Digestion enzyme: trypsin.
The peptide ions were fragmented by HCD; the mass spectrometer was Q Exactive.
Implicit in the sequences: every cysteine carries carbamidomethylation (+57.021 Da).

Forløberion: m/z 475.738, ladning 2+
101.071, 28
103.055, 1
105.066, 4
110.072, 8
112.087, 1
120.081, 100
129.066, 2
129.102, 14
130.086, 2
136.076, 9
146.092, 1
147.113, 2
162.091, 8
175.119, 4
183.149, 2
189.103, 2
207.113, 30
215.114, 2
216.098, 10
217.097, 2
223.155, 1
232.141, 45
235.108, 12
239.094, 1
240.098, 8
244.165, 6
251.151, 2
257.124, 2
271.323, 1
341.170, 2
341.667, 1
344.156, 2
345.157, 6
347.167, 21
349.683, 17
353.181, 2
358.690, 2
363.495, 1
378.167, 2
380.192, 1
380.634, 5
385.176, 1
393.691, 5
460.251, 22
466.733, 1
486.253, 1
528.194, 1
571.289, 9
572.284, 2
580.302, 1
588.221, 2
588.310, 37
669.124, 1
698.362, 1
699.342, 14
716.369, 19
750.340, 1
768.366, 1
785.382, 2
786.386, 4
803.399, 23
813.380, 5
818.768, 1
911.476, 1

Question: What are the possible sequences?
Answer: FSQQLDGR
Certainty: secure, 99%

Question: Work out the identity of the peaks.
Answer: 120.081 F immonium, 232.141 y2, 588.310 y5, 207.113 a2, 101.071 Q immonium, 803.399 y7, 460.251 y4, 347.167 y3, 716.369 y6, 349.683 y6-H2O^2, 699.342 y6-NH3, 235.108 b2, 216.098 int(SQ), 571.289 y5-NH3, 345.157 b3-H2O, 393.691 y7-NH3^2, 175.119 y1, 257.124 int(QQ), 215.114 y2-NH3, 358.690 y6^2, 344.156 int(SQQ), 217.097 b2-H2O, 698.362 y6-H2O, 112.087 R-NH3 immonium, 466.733 parent-H2O^2

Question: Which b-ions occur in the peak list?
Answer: b2.

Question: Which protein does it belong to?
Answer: Alpha-2-macroglobulin-P (A2m, Q6GQT1), residues 296 to 303.